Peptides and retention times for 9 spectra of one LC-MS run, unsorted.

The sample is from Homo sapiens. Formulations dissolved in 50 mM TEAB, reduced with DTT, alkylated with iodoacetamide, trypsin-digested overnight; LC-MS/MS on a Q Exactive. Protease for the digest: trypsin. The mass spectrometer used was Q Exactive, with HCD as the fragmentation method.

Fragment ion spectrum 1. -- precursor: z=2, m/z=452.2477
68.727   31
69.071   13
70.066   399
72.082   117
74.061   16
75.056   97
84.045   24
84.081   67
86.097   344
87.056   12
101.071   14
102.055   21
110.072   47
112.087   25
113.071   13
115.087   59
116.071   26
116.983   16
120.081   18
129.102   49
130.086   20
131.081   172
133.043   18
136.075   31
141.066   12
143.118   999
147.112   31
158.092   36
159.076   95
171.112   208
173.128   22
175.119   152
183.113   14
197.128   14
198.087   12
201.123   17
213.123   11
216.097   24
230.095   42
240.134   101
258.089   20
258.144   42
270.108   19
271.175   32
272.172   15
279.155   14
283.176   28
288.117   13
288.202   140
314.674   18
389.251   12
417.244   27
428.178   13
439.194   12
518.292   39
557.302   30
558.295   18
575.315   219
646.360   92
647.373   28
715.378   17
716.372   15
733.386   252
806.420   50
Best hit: GISAGTELR
Reliability: 99%
Interpreted peaks:
immonium T	74.061
immonium E-H2O	84.045
immonium L/I	86.097
immonium E	102.055
immonium R-NH3	112.087
internal SA-CO	131.081
internal SA-H2O	141.066
a(2)	143.118
y(1)-NH3	158.092
internal SA	159.076
b(2)	171.112
internal IS-CO	173.128
y(1)	175.119
internal IS-H2O	183.113
internal SAG-H2O	198.087
internal IS	201.123
internal SAG	216.097
b(3)-H2O	240.134
b(3)	258.144
internal GTE-H2O	270.108
y(2)-NH3	271.175
y(5)-H2O^2	279.155
internal GTE	288.117
y(2)	288.202
y(6)-H2O^2	314.674
y(3)	417.244
y(4)	518.292
y(5)-H2O	557.302
y(5)	575.315
y(7)-H2O	715.378
y(7)	733.386
Retention time: 11.9 min

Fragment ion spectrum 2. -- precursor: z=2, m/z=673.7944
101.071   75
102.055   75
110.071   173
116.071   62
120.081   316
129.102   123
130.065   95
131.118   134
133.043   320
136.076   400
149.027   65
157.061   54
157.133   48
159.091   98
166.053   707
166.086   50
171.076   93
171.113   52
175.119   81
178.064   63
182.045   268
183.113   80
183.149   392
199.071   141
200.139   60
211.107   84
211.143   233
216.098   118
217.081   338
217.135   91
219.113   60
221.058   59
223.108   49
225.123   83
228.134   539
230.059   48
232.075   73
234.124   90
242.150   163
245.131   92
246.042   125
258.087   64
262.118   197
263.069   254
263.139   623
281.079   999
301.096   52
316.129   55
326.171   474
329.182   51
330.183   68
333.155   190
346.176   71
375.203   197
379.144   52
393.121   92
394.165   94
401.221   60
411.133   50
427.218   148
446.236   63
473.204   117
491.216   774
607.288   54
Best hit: INFAC[Carbamidomethyl]SYPLDM[Oxidation]
Reliability: 99%
Interpreted peaks:
y(1)-CH4SO	102.055
immonium F	120.081
immonium C(cam)	133.043
immonium Y	136.076
y(1)	166.053
internal PL-CO	183.149
a(2)	200.139
b(2)-NH3	211.107
internal PL	211.143
y(2)-CH4SO	217.081
internal FA	219.113
b(2)	228.134
internal AC[Carbamidomethyl]	232.075
internal NF-CO	234.124
internal NF	262.118
y(2)-H2O	263.069
y(2)	281.079
internal PLD	326.171
internal NFA	333.155
b(3)	375.203
internal FAC[Carbamidomethyl]	379.144
internal C[Carbamidomethyl]SY-H2O	393.121
y(3)	394.165
internal C[Carbamidomethyl]SY	411.133
y(4)-CH4SO	427.218
b(4)	446.236
y(4)-H2O	473.204
y(4)	491.216
Retention time: 26.3 min

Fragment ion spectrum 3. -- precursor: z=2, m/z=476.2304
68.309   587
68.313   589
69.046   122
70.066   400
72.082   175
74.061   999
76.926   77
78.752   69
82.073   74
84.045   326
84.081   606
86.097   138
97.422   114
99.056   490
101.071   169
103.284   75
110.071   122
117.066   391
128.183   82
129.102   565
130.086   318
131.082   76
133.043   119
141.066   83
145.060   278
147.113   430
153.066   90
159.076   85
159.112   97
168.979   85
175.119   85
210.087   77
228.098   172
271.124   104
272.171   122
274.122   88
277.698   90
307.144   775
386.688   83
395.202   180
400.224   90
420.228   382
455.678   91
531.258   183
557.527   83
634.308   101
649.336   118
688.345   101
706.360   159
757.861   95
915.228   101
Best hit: GSTGTQLC[Carbamidomethyl]K
Reliability: 99%
Interpreted peaks:
immonium T	74.061
immonium Q-NH3	84.045
immonium K-NH3	84.081
immonium L/I	86.097
immonium Q	101.071
a(2)	117.066
y(1)-H2O	129.102
y(1)-NH3	130.086
immonium C(cam)	133.043
b(2)	145.060
y(1)	147.113
b(3)-H2O	228.098
y(2)	307.144
y(7)-H2O^2	395.202
y(3)	420.228
y(4)-NH3	531.258
y(5)	649.336
y(6)-H2O	688.345
y(6)	706.360
Retention time: 4.9 min

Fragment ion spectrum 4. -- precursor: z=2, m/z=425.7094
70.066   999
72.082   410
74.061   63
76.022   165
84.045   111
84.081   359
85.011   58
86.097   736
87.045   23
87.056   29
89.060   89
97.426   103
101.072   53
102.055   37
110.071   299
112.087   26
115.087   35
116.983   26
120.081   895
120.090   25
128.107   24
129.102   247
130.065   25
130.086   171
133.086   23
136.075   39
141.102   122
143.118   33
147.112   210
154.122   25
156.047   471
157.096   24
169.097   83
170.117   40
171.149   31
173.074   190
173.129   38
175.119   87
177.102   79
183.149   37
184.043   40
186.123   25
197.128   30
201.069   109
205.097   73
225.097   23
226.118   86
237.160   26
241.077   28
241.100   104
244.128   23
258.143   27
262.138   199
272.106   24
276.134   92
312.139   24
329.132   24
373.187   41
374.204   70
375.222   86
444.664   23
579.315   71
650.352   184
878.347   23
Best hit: CPAGFIDK
Reliability: 99%
Interpreted peaks:
immonium P	70.066
a(1)	76.022
immonium K-NH3	84.081
immonium L/I	86.097
immonium F	120.081
y(1)-H2O	129.102
y(1)-NH3	130.086
internal PA-CO	141.102
y(1)	147.112
internal PA	169.097
a(2)	173.074
internal GF-CO	177.102
b(2)	201.069
internal GF	205.097
internal PAG	226.118
y(2)-H2O	244.128
y(2)	262.138
b(3)	272.106
internal AGF	276.134
b(4)	329.132
internal PAGF	373.187
y(7)^2	374.204
y(3)	375.222
y(5)	579.315
y(6)	650.352
Retention time: 33.6 min

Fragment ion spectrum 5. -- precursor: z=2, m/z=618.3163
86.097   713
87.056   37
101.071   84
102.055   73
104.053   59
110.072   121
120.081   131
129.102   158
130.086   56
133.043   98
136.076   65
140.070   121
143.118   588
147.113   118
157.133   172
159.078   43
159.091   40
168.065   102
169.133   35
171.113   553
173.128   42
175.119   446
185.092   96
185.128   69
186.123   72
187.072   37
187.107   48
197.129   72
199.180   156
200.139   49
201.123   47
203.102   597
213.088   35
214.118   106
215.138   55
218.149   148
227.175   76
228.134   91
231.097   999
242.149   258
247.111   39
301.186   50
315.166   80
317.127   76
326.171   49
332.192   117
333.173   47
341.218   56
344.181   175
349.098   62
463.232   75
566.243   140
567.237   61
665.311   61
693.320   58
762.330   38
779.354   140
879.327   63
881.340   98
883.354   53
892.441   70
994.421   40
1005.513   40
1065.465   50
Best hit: TELLNVCMNAK
Reliability: 99%
Interpreted peaks:
immonium L/I	86.097
immonium N	87.056
immonium E	102.055
immonium M	104.053
y(1)-H2O	129.102
y(1)-NH3	130.086
y(1)	147.113
internal NV-CO	186.123
internal LL-CO	199.180
y(2)-H2O	200.139
y(2)-NH3	201.123
a(2)	203.102
b(2)-H2O	213.088
internal NV	214.118
y(2)	218.149
internal LL	227.175
internal LN	228.134
b(2)	231.097
y(3)-NH3	315.166
internal NVC	317.127
b(3)-H2O	326.171
y(3)	332.192
internal LLN	341.218
b(3)	344.181
internal CMN	349.098
y(4)	463.232
y(5)	566.243
y(6)	665.311
y(7)-NH3	762.330
y(7)	779.354
y(8)	892.441
y(9)	1005.513
Retention time: 24.5 min

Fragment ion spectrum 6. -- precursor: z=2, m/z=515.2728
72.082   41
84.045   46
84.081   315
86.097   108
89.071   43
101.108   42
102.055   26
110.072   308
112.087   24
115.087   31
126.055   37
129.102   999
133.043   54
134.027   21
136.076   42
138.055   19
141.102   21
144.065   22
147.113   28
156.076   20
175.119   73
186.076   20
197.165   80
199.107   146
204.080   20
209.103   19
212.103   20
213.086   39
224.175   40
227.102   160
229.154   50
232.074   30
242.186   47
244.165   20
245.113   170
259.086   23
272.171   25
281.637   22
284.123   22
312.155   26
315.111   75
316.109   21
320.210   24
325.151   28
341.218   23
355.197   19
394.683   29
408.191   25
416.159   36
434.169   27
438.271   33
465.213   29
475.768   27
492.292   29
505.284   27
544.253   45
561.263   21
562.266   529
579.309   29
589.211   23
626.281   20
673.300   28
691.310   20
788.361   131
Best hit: KIPEPGC[Carbamidomethyl]TK
Reliability: 99%
Interpreted peaks:
immonium E-H2O	84.045
immonium K-NH3	84.081
immonium L/I	86.097
a(1)	101.108
immonium E	102.055
y(1)-H2O	129.102
immonium C(cam)	133.043
y(1)	147.113
b(2)-H2O	224.175
b(2)	242.186
y(5)^2	281.637
internal EPG	284.123
internal PGC[Carbamidomethyl]	315.111
y(7)^2	394.683
y(3)	408.191
internal PGC[Carbamidomethyl]T	416.159
y(4)	465.213
y(5)-H2O	544.253
y(5)	562.266
y(6)-H2O	673.300
y(6)	691.310
y(7)	788.361
Retention time: 8.5 min

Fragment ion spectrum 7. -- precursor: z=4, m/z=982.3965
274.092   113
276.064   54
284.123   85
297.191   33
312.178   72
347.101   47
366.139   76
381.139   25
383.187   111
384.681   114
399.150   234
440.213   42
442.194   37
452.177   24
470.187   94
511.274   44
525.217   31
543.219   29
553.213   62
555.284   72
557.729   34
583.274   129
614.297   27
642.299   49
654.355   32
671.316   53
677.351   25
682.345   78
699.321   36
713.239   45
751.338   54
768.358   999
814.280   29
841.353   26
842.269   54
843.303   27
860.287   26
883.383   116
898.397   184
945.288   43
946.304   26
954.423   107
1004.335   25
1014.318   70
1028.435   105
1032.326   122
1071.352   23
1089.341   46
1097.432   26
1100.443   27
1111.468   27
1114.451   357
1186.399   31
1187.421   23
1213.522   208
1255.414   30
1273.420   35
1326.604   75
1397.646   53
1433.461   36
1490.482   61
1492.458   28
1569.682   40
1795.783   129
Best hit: DGWHC[Carbamidomethyl]EC[Carbamidomethyl]SPGSC[Carbamidomethyl]GPGLDC[Carbamidomethyl]VPEGDALVC[Carbamidomethyl]ADPC[Carbamidomethyl]QAHR
Reliability: 99%
Interpreted peaks:
internal DC[Carbamidomethyl]	276.064
internal PEG	284.123
y(2)	312.178
internal C[Carbamidomethyl]AD	347.101
y(6)^2	384.681
internal PEGD	399.150
y(7)^2	442.194
internal PEGDA	470.187
y(4)	511.274
internal PGLDC[Carbamidomethyl]	543.219
y(9)^2	557.729
internal PEGDAL	583.274
y(5)	671.316
y(12)^2	699.321
y(6)-NH3	751.338
y(6)	768.358
y(15)-NH3^2	841.353
y(7)	883.383
y(16)^2	898.397
b(7)	945.288
y(8)	954.423
a(8)	1004.335
b(8)-H2O	1014.318
b(8)	1032.326
y(9)-NH3	1097.432
y(9)	1114.451
b(10)	1186.399
y(10)	1213.522
b(11)-H2O	1255.414
b(11)	1273.420
y(11)	1326.604
y(12)	1397.646
b(12)	1433.461
b(13)	1490.482
y(14)	1569.682
y(16)	1795.783
Retention time: 24.9 min

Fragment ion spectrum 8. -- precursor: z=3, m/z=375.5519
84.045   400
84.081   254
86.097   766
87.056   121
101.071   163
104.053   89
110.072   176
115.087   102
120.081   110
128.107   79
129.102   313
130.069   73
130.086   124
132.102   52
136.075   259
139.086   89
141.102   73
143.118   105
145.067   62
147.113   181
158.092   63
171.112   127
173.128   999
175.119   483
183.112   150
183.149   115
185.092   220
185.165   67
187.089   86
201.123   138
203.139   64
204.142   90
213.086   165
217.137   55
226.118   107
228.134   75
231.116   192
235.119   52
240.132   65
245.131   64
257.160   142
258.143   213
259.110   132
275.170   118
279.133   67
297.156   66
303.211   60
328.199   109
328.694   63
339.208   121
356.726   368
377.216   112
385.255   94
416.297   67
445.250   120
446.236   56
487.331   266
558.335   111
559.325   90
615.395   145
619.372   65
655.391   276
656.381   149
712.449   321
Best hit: SLPDPQALKR
Reliability: 99%
Interpreted peaks:
immonium Q-NH3	84.045
immonium K-NH3	84.081
immonium L/I	86.097
immonium Q	101.071
y(1)-NH3	158.092
a(2)	173.128
y(1)	175.119
b(2)-H2O	183.112
b(2)	201.123
internal PQA	297.156
y(2)	303.211
y(6)^2	356.726
y(3)	416.297
y(4)	487.331
y(5)	615.395
y(6)	712.449
Retention time: 14.6 min

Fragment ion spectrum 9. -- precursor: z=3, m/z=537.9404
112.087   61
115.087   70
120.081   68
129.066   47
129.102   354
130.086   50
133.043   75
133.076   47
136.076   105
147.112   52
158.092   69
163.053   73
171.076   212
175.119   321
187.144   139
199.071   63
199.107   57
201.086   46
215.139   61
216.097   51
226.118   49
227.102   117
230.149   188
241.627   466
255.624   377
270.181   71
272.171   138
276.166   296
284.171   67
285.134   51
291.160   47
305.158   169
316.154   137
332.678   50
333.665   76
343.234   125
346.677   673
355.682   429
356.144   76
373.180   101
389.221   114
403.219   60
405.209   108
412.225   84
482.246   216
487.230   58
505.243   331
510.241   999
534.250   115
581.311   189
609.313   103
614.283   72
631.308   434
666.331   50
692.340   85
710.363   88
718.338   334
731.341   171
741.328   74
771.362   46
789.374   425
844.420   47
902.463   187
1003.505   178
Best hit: RESHVTLASPEETR
Reliability: 99%
Interpreted peaks:
immonium R-NH3	112.087
y(1)-NH3	158.092
y(1)	175.119
internal TL-CO	187.144
internal PE-CO	199.107
internal TL	215.139
internal PE	227.102
b(4)^2	255.624
y(2)	276.166
b(5)^2	305.158
y(5)^2	316.154
b(6)-H2O^2	346.677
b(6)^2	355.682
internal PEE	356.144
b(3)	373.180
b(7)-H2O^2	403.219
y(3)	405.209
b(7)^2	412.225
a(4)	482.246
b(4)	510.241
y(4)	534.250
a(5)	581.311
b(5)	609.313
y(5)-NH3	614.283
y(5)	631.308
b(6)-H2O	692.340
b(6)	710.363
y(6)	718.338
y(7)-H2O	771.362
y(7)	789.374
y(8)	902.463
y(9)	1003.505
Retention time: 10.8 min